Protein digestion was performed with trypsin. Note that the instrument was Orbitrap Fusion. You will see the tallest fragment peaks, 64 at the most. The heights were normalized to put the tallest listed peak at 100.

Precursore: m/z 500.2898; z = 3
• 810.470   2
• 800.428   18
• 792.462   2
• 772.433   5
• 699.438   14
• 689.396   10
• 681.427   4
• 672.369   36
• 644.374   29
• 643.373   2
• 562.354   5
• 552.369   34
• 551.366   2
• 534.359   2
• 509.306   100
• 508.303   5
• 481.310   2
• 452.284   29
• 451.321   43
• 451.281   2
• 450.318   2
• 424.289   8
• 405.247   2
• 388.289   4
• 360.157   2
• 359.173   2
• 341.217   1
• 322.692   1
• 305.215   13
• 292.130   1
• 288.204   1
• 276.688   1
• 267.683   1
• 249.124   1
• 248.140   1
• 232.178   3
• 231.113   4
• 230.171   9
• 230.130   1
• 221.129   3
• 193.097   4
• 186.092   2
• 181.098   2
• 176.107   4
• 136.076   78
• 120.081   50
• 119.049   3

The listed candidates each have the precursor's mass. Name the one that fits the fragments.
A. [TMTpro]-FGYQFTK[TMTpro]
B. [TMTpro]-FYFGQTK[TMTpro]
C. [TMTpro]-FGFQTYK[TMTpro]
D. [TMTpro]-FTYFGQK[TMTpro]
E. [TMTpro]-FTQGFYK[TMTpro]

Best fit: A
b and y ions with a match: 8 for A, 4 for B, 3 for C, 2 for D and 2 for E.

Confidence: 99%
Peak labels:
m/z 120.081: imm. F
m/z 136.076: imm. Y
m/z 221.129: int(FT-CO)
m/z 231.113: int(FT-H2O)
m/z 249.124: int(FT)
m/z 267.683: y_2-H2O²⁺
m/z 276.688: y_2²⁺
m/z 292.130: int(YQ)
m/z 305.215: cleaved tag
m/z 341.217: y_3-H2O²⁺
m/z 405.247: y_4-H2O²⁺
m/z 424.289: a_1
m/z 451.321: y_1
m/z 452.284: b_1
m/z 481.310: a_2
m/z 509.306: b_2
m/z 534.359: y_2-H2O
m/z 552.369: y_2
m/z 644.374: a_3
m/z 672.369: b_3
m/z 681.427: y_3-H2O
m/z 699.438: y_3
m/z 772.433: a_4
m/z 800.428: b_4
m/z 810.470: y_4-NH3